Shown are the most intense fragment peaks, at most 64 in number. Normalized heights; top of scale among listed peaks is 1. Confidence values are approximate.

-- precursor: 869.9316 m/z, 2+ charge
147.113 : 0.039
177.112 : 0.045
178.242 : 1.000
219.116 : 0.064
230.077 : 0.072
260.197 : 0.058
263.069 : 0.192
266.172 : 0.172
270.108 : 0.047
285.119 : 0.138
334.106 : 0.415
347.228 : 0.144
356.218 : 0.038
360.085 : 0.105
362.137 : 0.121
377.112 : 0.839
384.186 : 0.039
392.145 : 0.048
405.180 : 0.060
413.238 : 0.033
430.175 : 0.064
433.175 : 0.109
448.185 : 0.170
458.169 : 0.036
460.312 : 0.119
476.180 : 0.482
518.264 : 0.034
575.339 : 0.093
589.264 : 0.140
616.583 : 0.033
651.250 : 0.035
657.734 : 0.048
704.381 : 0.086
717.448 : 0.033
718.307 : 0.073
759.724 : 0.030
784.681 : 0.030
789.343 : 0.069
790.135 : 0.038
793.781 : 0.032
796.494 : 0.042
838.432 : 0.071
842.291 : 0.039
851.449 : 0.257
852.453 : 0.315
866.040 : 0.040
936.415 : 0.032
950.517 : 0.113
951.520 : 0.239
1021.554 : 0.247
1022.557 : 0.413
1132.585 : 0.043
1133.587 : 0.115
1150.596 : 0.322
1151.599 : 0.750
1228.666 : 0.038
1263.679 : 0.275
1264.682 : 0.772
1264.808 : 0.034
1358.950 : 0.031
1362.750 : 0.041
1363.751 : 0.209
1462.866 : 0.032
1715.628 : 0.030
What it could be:
  (carb)-ADM(ox)VIEAVFEDLSLK 0.90
Modifications: carbamylation on the N-terminus and oxidation on M3
Intensity explained: 40%
Bonds covered: 13 of 14
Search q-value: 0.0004
Protein: Trifunctional enzyme subunit alpha, mitochondrial (HADHA, P40939)
Precursor neutral mass: 1737.849 Da
Order taken from the database: A1-D2
Fragment annotation: 147.113 is y1, 230.077 is b2, 260.197 is y2, 347.228 is y3, 362.137 is int(DM(ox)V), 377.112 is b3, 392.145 is int(FED), 413.238 is int(VIEA), 448.185 is a4, 458.169 is b4-H2O, 460.312 is y4, 476.180 is b4, 575.339 is y5, 589.264 is b5, 704.381 is y6, 718.307 is b6, 789.343 is b7, 851.449 is y7, 950.517 is y8, 1021.554 is y9, 1132.585 is y10-H2O, 1150.596 is y10, 1263.679 is y11, 1362.750 is y12

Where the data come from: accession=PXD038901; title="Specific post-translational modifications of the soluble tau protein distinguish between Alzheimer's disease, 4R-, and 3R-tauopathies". The biological source of the sample is Homo sapiens. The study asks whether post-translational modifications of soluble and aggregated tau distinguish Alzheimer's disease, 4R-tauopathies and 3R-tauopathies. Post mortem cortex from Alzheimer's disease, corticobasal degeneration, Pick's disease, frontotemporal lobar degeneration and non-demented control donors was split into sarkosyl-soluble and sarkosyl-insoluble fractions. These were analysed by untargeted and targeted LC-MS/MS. The sample: material: post mortem brain cortex. The digest was prepared with trypsin. Instrument and fragmentation method: Orbitrap Fusion Lumos, HCD.